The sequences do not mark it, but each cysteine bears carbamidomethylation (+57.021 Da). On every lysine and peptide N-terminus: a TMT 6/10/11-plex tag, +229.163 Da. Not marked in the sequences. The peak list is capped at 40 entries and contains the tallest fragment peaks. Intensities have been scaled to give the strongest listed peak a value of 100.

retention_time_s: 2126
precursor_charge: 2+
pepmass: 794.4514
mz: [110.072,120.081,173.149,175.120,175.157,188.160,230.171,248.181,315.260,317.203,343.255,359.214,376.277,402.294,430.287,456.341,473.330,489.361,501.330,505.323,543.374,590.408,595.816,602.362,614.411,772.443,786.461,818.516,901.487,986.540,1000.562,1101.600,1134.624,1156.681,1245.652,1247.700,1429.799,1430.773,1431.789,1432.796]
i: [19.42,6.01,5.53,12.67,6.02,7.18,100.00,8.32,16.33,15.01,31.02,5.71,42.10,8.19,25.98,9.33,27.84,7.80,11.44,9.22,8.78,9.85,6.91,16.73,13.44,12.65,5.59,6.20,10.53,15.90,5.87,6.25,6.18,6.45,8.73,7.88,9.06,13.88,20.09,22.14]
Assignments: 175.12 [y1+] | 602.36 [y5+] | 1245.65 [y11+] | 343.26 [b1+] | 430.29 [b2+] | 543.37 [b3+] | 614.41 [b4+] | 986.54 [b7+] | 315.26 [a1+] | 402.29 [a2+] | 230.17 [tag ion]
Peptide: LSLAQEDLISNR (prob. 0.99)
PTMs: only the fixed ones; Precursor mass error: +3.3 ppm; Intensity explained: 44%; Cleavages seen: 6 of 11; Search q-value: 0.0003; Protein: Early endosome antigen 1 (EEA1, Q15075); Position in protein: 1056-1067; Neutral mass: 1586.888 Da; Residues the ladder does not order: Q5-D7, L8-N11

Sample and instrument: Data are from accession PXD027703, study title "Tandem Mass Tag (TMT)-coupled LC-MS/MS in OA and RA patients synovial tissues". The sample material stems from Homo sapiens. Recorded for this sample: run type: fraction series; material: synovial tissue; mixed groups: rheumatoid arthritis pools and osteoarthritis pools; extract: high pH reversed-phase peptide fraction. Digestion: trypsin. Mass spectrometer: Q Exactive. Fragmentation method: HCD.